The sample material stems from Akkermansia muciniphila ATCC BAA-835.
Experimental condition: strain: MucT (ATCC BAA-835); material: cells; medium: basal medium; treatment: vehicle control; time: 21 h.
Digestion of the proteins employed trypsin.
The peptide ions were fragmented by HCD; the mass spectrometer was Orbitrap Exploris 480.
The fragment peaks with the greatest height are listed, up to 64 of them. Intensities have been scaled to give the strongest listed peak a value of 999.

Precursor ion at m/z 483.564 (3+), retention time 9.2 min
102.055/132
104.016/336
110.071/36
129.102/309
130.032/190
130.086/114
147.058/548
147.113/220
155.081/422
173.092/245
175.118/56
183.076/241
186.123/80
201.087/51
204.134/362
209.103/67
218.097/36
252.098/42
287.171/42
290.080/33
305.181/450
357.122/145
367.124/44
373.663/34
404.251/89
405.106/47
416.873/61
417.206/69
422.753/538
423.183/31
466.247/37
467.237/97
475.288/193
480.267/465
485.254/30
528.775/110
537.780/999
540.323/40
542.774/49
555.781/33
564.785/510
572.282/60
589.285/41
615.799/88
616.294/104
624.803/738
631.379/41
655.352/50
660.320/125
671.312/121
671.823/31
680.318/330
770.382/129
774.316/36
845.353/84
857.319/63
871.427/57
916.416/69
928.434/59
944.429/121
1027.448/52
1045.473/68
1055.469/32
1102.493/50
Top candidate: EAC(+71.04)DDGRGVAVTGK (fairly confident)
Mods: propionamide on C3
Chemical formula: C57H97N19O23S
Calculated monoisotopic mass: 1447.6725 Da
Bonds covered: 11 of 13
Taxon: Akkermansia muciniphila
Measured neutral mass: 1447.670 Da
Annotated peaks: a1 at 102.055; y1-H2O at 129.102; y1-NH3 at 130.086; y1 at 147.113; a2 at 173.092; b2-H2O at 183.076; y2-H2O at 186.123; b2 at 201.087; y2 at 204.134; y3-H2O at 287.171; internal C(+71.04)D at 290.080; y3 at 305.181; b3-H2O at 357.122; y4 at 404.251; internal C(+71.04)DD at 405.106; y12^3 at 416.873; y12^3 M+1 at 417.206; y9^2 at 422.753; y5 at 475.288; y10^2 at 480.267; y11-H2O^2 at 528.775; y11^2 at 537.780; y12-H2O^2 at 615.799; y12-NH3^2 at 616.294; y12^2 at 624.803; y7 at 631.379; y13^2 at 660.320; b8-H2O at 857.319